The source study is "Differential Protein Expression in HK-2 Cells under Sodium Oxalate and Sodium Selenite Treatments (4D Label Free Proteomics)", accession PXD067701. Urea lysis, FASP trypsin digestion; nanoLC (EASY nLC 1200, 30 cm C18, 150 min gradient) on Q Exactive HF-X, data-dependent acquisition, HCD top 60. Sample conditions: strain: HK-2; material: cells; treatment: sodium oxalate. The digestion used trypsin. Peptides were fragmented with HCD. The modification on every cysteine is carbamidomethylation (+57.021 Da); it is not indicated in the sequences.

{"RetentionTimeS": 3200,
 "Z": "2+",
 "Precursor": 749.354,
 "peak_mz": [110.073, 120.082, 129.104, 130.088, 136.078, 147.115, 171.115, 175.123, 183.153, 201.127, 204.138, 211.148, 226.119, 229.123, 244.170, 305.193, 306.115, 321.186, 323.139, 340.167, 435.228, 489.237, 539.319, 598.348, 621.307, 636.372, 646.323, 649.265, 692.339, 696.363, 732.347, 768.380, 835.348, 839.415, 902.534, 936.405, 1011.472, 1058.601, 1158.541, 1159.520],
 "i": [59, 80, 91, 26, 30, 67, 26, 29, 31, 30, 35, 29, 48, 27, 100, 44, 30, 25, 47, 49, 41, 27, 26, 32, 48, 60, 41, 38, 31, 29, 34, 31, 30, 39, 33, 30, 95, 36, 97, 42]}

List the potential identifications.
NPQFGDAFWNSSK
Estimated probability: 0.99

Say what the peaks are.
147.115,y1 +K
321.186,y3 +SS
435.228,y4 +N
621.307,y5 +W
768.380,y6 +F
839.415,y7 +A
1011.472,y9 +GD
1158.541,y10 +F
692.339,y12(2+) +PQ
340.167,b3 +NPQ
129.104,y1-H2O
130.088,y1-NH3
323.139,b3-NH3
1159.520,b10-H2O
120.082,immonium F

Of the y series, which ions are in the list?
y1, y3, y4, y5, y6, y7, y9, y10 and y12.

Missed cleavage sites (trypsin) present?
No.

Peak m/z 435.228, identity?
m/z 435.228 represents y4, namely the last 4 residues (NSSK), charge 1+.